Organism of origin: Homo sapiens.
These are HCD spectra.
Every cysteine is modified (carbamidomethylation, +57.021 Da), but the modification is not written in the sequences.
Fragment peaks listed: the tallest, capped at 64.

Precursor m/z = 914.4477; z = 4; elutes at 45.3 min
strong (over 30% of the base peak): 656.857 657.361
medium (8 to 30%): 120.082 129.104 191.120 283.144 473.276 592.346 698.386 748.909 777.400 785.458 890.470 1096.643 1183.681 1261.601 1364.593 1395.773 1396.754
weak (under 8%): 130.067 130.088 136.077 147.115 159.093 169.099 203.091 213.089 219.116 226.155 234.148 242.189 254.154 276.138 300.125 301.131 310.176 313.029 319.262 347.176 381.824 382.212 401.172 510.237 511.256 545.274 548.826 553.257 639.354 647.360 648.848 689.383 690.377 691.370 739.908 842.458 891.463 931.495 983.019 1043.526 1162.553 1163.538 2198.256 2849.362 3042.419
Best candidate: (+42.01)-VKAFQYVETHGEVCPANWTPDSPTIKPSPAASK, 0.90
PTMs: acetylation on the N-terminus
Error: -5.7 ppm
Share of listed intensity explained: 69%
Protein: Thioredoxin-dependent peroxide reductase, mitochondrial (PRDX3, P30048)
Organism: Homo sapiens
Peak labels:
Imm-F	120.08
y1-H2O	129.10
y1-NH3	130.09
Imm-Y	136.08
y1	147.12
Imm-W	159.09
int PA	169.10
int AF-CO	191.12
int PD	213.09
int AF	219.12
int KP	226.16
y2	234.15
a2	242.19
int FQ	276.14
int PAN	283.14
int PDS	300.13
int NW	301.13
int AFQ	347.18
int TPDS	401.17
y5	473.28
int AFQY	510.24
int PSPAAS	511.26
y11++	548.83
y12++	592.35
y7-H2O	639.35
y7	657.36
y14-H2O++	689.38
y14++	698.39
y15-H2O++	739.91
y15++	748.91
y8	785.46
y17-NH3++	890.47
y19++	983.02
y11	1096.64
y12	1183.68
y14	1395.77